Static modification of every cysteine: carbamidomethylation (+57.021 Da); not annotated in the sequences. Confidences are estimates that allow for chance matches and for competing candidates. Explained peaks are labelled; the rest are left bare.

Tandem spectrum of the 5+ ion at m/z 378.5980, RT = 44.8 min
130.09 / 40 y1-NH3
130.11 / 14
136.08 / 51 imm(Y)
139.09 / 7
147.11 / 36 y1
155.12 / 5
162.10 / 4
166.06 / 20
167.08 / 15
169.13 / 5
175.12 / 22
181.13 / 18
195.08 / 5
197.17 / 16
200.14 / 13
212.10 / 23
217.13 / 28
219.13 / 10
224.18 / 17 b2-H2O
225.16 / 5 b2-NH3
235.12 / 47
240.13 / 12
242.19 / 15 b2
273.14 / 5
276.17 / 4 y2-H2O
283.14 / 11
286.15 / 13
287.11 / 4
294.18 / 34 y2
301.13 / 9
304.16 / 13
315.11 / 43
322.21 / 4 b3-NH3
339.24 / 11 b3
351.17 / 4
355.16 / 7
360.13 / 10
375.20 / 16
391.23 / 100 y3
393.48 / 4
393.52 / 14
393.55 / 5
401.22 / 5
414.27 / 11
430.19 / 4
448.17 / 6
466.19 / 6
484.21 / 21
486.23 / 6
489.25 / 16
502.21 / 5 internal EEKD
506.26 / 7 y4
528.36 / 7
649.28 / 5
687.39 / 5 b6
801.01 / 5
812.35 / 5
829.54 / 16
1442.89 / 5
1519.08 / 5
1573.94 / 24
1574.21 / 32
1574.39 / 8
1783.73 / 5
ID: KIPNPHYFEEKDPFK (99%)
PTMs: none | Elemental formula: C90H129N21O24 | Error: +0.9 ppm | Cleavages seen: 7 of 14 | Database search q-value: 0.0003 | Species: Schistosoma mansoni | Residues whose order the peaks leave open: K1-I2, N4-H6, Y7-K11

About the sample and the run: The sample material stems from Schistosoma mansoni. Sample details: material: esophageal fragment; time: adult, 45 days after mouse infection. The digesting enzyme was trypsin.